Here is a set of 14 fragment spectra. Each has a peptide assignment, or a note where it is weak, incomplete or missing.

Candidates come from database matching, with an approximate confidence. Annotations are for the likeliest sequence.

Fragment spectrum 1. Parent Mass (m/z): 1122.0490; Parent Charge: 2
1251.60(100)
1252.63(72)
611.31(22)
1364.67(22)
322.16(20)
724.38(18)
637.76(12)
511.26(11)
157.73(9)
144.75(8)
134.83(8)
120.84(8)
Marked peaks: 611.31: y5, 724.38: y6, 1251.60: y11, 1364.67: y12, 322.16: a2
Call: WYGGDTVVLPSVEDLSFETK picked at isotope +1
Confidence in the match: 0.60
Next best: none in contention

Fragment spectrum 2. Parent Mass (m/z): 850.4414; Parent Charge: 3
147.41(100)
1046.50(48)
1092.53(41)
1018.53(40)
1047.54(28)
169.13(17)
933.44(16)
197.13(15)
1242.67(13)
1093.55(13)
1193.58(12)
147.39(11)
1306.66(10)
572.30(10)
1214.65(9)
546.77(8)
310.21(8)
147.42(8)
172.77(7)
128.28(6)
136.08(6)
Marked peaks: 1092.53: y9, 546.77: y9^2, 1193.58: y10, 1306.66: y11, 933.44: b9, 572.30: b11^2, 310.21: int IPV, 136.08: immonium Y
Call: FGESRPTSAIPVITPDVNTYQQK picked at isotope +1
Confidence in the match: 0.60
Next best: none in contention

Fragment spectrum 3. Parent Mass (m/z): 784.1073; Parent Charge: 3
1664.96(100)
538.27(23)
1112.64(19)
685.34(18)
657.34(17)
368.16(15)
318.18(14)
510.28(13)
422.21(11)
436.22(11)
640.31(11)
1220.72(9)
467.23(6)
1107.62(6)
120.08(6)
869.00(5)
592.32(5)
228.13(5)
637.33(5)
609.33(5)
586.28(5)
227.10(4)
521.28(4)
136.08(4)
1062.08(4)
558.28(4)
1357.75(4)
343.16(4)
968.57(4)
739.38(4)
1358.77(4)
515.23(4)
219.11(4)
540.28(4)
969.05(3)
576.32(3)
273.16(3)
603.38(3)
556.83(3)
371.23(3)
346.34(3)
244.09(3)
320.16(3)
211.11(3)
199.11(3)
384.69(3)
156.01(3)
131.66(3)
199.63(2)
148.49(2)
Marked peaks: 1107.62: y11, 1220.72: y12, 1357.75: y13, 1664.96: y16, 968.57: y19^2, 228.13: b2, 343.16: b3, 510.28: y10-17^2, 211.11: b2-17
Call: VQDASLAPPLHLAAAAGHEVLLR picked at isotope +1
Confidence in the match: 0.90
Next best: none in contention
Modifications: none | Elemental formula: C105H173N31O30 | Share of listed intensity explained: 36% | Cleavages seen: 7 of 22 | Protein match: Rabankyrin-5 isoform X1 (LOC113502827, A0A7E5WJ48) | Organism: Trichoplusia ni

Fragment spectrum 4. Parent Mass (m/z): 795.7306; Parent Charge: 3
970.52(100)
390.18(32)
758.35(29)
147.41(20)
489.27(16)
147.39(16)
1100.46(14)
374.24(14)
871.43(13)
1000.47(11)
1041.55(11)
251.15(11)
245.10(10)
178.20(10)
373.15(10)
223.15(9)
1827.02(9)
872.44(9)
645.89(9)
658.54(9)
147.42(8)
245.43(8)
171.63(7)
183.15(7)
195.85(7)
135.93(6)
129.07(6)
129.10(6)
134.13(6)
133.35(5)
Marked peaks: 374.24: y4, 489.27: y5, 970.52: y10, 1041.55: y11, 251.15: b2, 758.35: b7, 871.43: b8, 1000.47: b9, 129.10: y1-18, 223.15: a2, 129.07: int GA
Call: HLSFGTDIEGANTAPLDGVN[Deamidated]GVAK picked at isotope +1
Confidence in the match: 0.90
Next best: none in contention
Modifications: deamidation on N20 | Elemental formula: C103H162N28O37 | Share of listed intensity explained: 53% | Cleavages seen: 8 of 23 | Protein match: Endoplasmic reticulum-Golgi intermediate compartment protein 3 (LOC113501558, A0A7E5WD15) | Organism: Trichoplusia ni

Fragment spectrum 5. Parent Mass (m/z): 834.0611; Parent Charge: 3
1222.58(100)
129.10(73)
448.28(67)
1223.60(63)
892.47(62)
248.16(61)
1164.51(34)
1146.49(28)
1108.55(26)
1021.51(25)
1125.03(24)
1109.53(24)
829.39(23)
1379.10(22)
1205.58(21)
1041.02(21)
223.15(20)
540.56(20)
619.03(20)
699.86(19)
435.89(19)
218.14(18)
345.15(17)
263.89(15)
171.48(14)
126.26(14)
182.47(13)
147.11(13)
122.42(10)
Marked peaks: 147.11: y1, 248.16: y2, 448.28: y4, 892.47: y8, 1021.51: y9, 1108.55: y10, 1222.58: y11, 829.39: b7, 1164.51: b10, 129.10: y1-18, 1205.58: y11-17, 1146.49: b10-18
Call: VKDEELDTM[Oxidation]SINSEDSEISITK picked at isotope +1
Confidence in the match: 0.90
Next best: none in contention
Modifications: oxidation on M9 | Elemental formula: C102H171N25O45S | Share of listed intensity explained: 60% | Cleavages seen: 9 of 21 | Protein match: Uncharacterized protein LOC113494796 (LOC113494796, A0A7E5VL84) | Organism: Trichoplusia ni

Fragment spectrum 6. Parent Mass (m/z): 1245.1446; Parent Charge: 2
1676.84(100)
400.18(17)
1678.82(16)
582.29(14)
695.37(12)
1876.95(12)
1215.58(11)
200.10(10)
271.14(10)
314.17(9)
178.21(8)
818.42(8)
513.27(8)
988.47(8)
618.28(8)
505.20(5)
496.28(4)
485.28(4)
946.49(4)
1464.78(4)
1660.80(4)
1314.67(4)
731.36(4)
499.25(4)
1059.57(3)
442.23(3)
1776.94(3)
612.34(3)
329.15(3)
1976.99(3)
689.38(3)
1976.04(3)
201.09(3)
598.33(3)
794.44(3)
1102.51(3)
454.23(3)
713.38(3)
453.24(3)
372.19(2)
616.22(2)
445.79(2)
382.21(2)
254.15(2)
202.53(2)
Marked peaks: 689.38: y6, 818.42: y7, 946.49: y8, 1059.57: y9, 1464.78: y12, 1676.84: y14, 1876.95: y16, 1976.04: y17, 200.10: b2, 271.14: b3, 400.18: b4, 513.27: b5, 612.34: b6, 713.38: b7, 695.37: b7-18, 794.44: b8-18, 372.19: a4, 485.28: a5, 201.09: int AE, 314.17: int AEI, 329.15: int QAE, 442.23: int QAEI, 505.20: int PDYE, 618.28: int PDYEI, 731.36: int PDYEIL
Call: AQAEIVTVPDYEILQENLVESK picked at isotope +1
Confidence in the match: 0.99
Next best: none in contention
Modifications: none | Elemental formula: C110H178N26O39 | Share of listed intensity explained: 71% | Cleavages seen: 12 of 21 | Protein match: Phosphatidylinositol 3-kinase catalytic subunit type 3 (LOC113493781, A0A7E5VH08) | Organism: Trichoplusia ni

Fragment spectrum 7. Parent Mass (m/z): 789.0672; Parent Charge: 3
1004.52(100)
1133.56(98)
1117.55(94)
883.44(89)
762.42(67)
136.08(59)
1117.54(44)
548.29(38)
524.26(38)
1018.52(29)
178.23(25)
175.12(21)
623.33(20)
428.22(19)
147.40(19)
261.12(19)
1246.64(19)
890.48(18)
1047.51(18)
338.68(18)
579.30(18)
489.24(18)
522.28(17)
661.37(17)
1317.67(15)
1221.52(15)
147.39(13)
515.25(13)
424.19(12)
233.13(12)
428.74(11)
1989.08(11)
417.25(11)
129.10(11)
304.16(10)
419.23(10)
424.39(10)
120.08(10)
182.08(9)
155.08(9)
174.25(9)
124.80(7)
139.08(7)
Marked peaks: 175.12: y1, 304.16: y2, 417.25: y3, 548.29: y4, 661.37: y5, 762.42: y6, 890.48: y7, 1004.52: y8, 1133.56: y9, 1246.64: y10, 1317.67: y11, 522.28: b4, 623.33: b5, 883.44: b7, 1117.55: b9, 515.25: b8-17^2, 233.13: int PY-28, 261.12: int PY, 424.19: int PYY, 136.08: immonium Y
Call: ERVHTPYYALENQTLMLER picked at isotope +2
Confidence in the match: 0.99
Next best: none in contention
Modifications: none | Elemental formula: C104H163N29O32S | Share of listed intensity explained: 66% | Cleavages seen: 14 of 18 | Protein match: Conserved oligomeric Golgi complex subunit 5 (LOC113493798, A0A7E5VH32) | Organism: Trichoplusia ni

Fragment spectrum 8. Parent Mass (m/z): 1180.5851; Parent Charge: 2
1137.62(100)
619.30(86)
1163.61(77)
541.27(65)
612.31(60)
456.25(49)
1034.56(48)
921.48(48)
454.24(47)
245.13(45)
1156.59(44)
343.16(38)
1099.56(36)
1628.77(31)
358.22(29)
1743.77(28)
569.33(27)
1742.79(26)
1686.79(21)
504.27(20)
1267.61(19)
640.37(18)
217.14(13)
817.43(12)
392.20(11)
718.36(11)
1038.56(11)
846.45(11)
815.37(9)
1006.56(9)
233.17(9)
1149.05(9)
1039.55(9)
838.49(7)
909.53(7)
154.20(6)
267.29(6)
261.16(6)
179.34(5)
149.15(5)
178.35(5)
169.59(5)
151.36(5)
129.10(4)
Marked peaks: 504.27: y4, 619.30: y5, 718.36: y6, 817.43: y7, 1099.56: y10, 1156.59: y11, 1628.77: y15, 1742.79: y17, 245.13: b2, 358.22: b3, 129.10: y1-18, 1267.61: y12-17, 217.14: a2, 392.20: int MLF
Call: IMLFLGGPC[Carbamidomethyl]SQGPGQVVN[Deamidated]DELK
Confidence in the match: 0.90
Next best: none in contention
Modifications: carbamidomethylation on C9 and deamidation on N18 | Elemental formula: C103H166N26O33S2 | Share of listed intensity explained: 34% | Cleavages seen: 10 of 21

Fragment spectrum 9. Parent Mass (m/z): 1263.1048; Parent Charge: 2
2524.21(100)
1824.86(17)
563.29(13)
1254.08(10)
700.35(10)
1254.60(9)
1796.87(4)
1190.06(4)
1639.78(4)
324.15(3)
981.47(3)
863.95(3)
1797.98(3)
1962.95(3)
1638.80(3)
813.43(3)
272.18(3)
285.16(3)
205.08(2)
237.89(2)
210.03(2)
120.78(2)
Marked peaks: 563.29: y4, 700.35: y5, 813.43: b6, 1638.80: b14, 981.47: b16^2, 272.18: a2, 2524.21: p
Call: WIVEERPDATNVNNWHWTEK picked at isotope +1
Confidence in the match: 0.60
Next best: none in contention

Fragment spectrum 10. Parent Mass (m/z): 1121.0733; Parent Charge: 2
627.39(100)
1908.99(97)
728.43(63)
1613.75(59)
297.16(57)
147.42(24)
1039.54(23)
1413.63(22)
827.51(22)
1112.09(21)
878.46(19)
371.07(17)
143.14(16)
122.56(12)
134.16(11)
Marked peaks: 627.39: y6, 728.43: y7, 827.51: y8, 1908.99: y19, 1413.63: b14, 1613.75: b16, 297.16: int PAQ
Call: YPAPAGGHADDTIFVTPAQLAK picked at isotope +1
Confidence in the match: 0.60
Next best: none in contention

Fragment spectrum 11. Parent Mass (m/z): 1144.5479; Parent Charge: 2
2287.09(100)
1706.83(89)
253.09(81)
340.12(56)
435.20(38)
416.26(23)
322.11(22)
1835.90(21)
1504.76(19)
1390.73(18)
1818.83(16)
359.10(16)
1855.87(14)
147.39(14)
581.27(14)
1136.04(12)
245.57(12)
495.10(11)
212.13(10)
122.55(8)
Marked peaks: 416.26: y4, 1390.73: y15, 1504.76: y16, 1706.83: y18, 253.09: b2, 340.12: b3, 581.27: b5, 322.11: b3-18, 435.20: b4-18, 2287.09: p
Call: DHSLQSDNSGSSGSSVLNVLGAR picked at isotope +1
Confidence in the match: 0.90
Next best: none in contention
Modifications: none | Elemental formula: C91H151N31O38 | Share of listed intensity explained: 77% | Cleavages seen: 6 of 22

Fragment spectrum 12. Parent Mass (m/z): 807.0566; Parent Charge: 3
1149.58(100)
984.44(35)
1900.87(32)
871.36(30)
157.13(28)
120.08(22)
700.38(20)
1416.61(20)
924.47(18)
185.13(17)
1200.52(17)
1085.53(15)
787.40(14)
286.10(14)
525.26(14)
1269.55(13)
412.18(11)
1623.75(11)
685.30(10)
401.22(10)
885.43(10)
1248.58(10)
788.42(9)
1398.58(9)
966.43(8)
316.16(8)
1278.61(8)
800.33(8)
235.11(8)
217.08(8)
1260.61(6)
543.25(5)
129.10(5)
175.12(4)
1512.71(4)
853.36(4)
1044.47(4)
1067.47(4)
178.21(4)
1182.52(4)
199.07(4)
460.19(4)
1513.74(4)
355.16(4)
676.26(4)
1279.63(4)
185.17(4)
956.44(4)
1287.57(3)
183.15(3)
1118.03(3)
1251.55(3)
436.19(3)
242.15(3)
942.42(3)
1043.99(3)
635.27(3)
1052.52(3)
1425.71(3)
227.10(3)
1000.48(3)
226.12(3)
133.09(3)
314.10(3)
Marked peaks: 175.12: y1, 700.38: y5, 787.40: y6, 924.47: y7, 1052.52: y8, 1149.58: y9, 1278.61: y10, 1425.71: y11, 1512.71: y12, 885.43: y14^2, 1900.87: y15, 1000.48: y16^2, 1043.99: y17^2, 185.13: b2, 1260.61: y10-18, 1623.75: y13-17, 942.42: y15-17^2, 401.22: b4-18, 1251.55: b11-18, 956.44: b17-17^2, 157.13: a2, 226.12: int PQ, 227.10: int EP, 235.11: int FS, 355.16: int EPQ, 120.08: immonium F
Call: AIFSVMEQSFEPQHSPIWER picked at isotope +1
Confidence in the match: 0.99
Next best: none in contention
Modifications: none | Elemental formula: C110H160N28O32S | Share of listed intensity explained: 52% | Cleavages seen: 14 of 19 | Protein match: Uncharacterized protein LOC113503664 (LOC113503664, A0A7E5WL72) | Organism: Trichoplusia ni

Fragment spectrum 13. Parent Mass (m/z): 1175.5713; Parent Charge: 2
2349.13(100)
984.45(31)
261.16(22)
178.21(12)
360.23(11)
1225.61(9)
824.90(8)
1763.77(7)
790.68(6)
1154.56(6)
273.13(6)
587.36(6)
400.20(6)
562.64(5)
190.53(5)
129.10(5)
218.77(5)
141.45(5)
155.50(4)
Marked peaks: 261.16: y2, 360.23: y3, 587.36: y5, 400.20: b3, 984.45: b8, 1154.56: b10, 1225.61: b11, 129.10: y1-18, 273.13: a2, 2349.13: p
Call: NWVESRPDGIAMQYDNIVNK picked at isotope +1
Confidence in the match: 0.90
Next best: none in contention
Modifications: none | Elemental formula: C102H157N29O33S | Share of listed intensity explained: 78% | Cleavages seen: 7 of 19 | Protein match: Uncharacterized protein LOC113493673 (LOC113493673, A0A7E5VGX5) | Organism: Trichoplusia ni

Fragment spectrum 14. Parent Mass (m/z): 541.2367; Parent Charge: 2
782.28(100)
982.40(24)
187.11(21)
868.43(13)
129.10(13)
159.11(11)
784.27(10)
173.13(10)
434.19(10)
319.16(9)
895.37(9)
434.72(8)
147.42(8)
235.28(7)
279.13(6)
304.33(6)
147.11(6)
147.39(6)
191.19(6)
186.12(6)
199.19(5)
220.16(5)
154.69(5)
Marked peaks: 147.11: y1, 319.16: y3, 434.19: y4, 782.28: y7, 895.37: y8, 982.40: y9, 187.11: b2, 129.10: y1-18, 159.11: a2
Call: VSIGMC[Carbamidomethyl]N[Deamidated]GDK
Confidence in the match: 0.98
Next best: none in contention
Modifications: carbamidomethylation on C6 and deamidation on N7 | Elemental formula: C42H72N12O17S2 | Share of listed intensity explained: 67% | Cleavages seen: 6 of 9 | Protein match: WD repeat-containing protein 75 (LOC113498556, A0A7E5W192) | Organism: Trichoplusia ni

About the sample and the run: The study covers Spodoptera frugiperda and Trichoplusia ni. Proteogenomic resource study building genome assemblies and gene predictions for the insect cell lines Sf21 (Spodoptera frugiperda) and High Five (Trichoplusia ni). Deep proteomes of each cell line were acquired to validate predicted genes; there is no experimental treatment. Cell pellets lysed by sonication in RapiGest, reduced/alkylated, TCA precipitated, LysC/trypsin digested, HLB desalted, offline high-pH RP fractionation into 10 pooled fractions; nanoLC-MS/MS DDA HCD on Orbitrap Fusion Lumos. For digestion, trypsin was used. Processing: isotope clusters collapsed and converted to charge 1; other peaks left as measured.